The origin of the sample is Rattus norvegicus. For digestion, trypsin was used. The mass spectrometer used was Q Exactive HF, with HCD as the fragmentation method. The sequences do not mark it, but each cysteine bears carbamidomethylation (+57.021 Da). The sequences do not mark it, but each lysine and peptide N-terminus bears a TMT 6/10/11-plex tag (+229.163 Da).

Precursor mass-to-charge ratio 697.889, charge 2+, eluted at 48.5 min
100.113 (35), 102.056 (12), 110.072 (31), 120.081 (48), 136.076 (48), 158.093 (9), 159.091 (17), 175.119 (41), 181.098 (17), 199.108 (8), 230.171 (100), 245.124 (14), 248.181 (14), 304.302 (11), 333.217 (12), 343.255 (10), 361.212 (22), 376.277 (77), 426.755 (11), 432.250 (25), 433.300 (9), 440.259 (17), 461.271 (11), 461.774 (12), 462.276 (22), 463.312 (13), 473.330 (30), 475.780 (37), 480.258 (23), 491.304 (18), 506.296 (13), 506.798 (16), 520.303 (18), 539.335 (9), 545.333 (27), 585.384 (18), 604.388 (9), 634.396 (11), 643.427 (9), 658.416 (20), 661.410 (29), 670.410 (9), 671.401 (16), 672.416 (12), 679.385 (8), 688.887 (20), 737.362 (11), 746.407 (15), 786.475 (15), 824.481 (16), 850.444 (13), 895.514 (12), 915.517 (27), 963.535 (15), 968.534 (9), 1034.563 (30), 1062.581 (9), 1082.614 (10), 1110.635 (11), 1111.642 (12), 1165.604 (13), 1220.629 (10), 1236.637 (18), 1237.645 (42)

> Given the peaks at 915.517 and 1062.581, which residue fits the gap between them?
The peaks are 147.064 apart, matching phenylalanine (F) with residue mass 147.068.

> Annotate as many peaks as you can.
175.119 y1; 480.258 y4; 737.362 y6; 850.444 y7; 963.535 y8; 1034.563 y9; 361.212 b1; 432.250 b2; 545.333 b3; 658.416 b4; 786.475 b5; 915.517 b6; 1062.581 b7; 158.093 y1-NH3; 245.124 y2-NH3; 333.217 a1; 688.887 parent-H2O++; 102.056 immonium E; 120.081 immonium F; 230.171 cleaved tag

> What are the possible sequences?
MALLQEFASR
Match confidence: high, 99%

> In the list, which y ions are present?
y1, y4, y6, y7, y8 and y9.

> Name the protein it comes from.
Centrosomal protein 170B (Cep170b, D4A1G8), residues 626 to 635.

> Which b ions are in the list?
b1, b2, b3, b4, b5, b6 and b7.

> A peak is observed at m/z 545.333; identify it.
At m/z 545.333 the ion is b3, which denotes the first 3 residues (MAL), charge 1+.